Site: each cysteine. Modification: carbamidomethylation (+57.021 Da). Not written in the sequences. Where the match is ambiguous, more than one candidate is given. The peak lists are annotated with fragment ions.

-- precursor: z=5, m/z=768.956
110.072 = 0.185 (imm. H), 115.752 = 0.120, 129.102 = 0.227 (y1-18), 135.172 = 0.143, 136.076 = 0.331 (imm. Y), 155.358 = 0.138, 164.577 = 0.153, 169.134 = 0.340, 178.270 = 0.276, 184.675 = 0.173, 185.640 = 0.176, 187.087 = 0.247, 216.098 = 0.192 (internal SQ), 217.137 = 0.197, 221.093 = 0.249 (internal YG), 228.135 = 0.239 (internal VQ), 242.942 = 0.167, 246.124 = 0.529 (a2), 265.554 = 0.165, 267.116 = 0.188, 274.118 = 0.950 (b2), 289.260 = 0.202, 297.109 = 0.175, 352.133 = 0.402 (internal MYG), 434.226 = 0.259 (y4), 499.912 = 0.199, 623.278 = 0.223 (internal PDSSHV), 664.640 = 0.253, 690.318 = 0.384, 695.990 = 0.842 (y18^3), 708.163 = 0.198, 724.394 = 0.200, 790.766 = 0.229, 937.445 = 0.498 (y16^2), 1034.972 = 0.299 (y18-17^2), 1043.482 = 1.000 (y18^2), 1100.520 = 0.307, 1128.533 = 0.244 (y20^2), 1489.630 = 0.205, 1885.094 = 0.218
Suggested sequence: SWVQFNSNSQLMYGLPDSSHVGKHEYFMHATDK
ID confidence: weak
Lower-ranked matches: n/a

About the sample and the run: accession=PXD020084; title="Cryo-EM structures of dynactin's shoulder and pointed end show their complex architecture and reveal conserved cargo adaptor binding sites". Biological source: Homo sapiens. Structural study of the dynactin complex combining cryo-EM with crosslinking mass spectrometry to build models of the shoulder and pointed end. Purified dynactin was crosslinked with BS3, digested, and crosslinked peptides were enriched by strong cation exchange and size exclusion chromatography fractionation before LC-MS/MS; crosslinks support subunit assignment. Purified dynactin crosslinked with BS3, acetone precipitated, reduced, alkylated, Lys-C/trypsin digested; crosslinks enriched by SCX or peptide SEC fractionation; nanoLC on 50 cm EASY-Spray column, Orbitrap Fusion Lumos data-dependent acquisition. Recorded for this sample: run type: fraction series; material: purified dynactin complex from brain; treatment: BS3 crosslinking; dose: 1.5 mM BS3; time: 2 hours crosslinking at 4 °C; extract: strong cation exchange crosslink enrichment; fraction: SCX fractions 22-23. The peptides come from proteins digested with trypsin. The experiment used Orbitrap Fusion Lumos as its mass spectrometer.